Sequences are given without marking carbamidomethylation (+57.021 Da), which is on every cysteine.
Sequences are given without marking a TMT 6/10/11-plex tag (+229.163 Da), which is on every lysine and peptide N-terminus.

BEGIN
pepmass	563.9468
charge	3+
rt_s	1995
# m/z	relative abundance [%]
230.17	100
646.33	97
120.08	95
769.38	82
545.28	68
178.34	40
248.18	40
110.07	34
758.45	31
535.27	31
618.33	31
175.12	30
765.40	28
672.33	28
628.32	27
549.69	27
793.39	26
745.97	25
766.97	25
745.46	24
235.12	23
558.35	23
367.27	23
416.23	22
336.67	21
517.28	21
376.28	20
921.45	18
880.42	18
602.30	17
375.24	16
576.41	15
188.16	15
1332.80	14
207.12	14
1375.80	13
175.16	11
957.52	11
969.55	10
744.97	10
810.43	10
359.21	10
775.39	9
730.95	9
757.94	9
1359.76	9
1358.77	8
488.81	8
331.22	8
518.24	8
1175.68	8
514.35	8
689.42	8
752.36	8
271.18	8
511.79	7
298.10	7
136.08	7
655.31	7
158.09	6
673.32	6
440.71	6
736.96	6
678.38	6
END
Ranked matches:
  EGETFQPHCSIR (confidence 99%)
Molecular formula: C69[13C]4H113N20[15N]O23S | Monoisotopic mass: 1688.8143 Da | Share of listed intensity explained: 63% | Protein's organism: Homo sapiens | Measured neutral mass: 1688.819 Da | Order taken from the database: S10-I11
Matched peaks: 110.07: Imm-H, 120.08: Imm-F, 158.09: y1-NH3, 175.12: y1, 207.12: internal PH-CO, 230.17: whole tag, 235.12: internal PH, 271.18: y2-NH3, 331.22: a1, 336.67: y5^2, 359.21: b1, 375.24: y3, 416.23: b2, 440.71: y7-NH3^2, 517.28: a3, 518.24: y4-NH3, 535.27: y4, 545.28: b3, 618.33: a4, 628.32: b4-H2O, 646.33: b4, 672.33: y5, 752.36: y6-NH3, 765.40: a5, 769.38: y6, 775.39: b5-H2O, 793.39: b5, 880.42: y7-NH3, 921.45: b6

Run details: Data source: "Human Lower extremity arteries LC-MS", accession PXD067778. organism=Homo sapiens. Digestion enzyme: trypsin. The instrument in this experiment was TripleTOF 5600; ions were fragmented by HCD.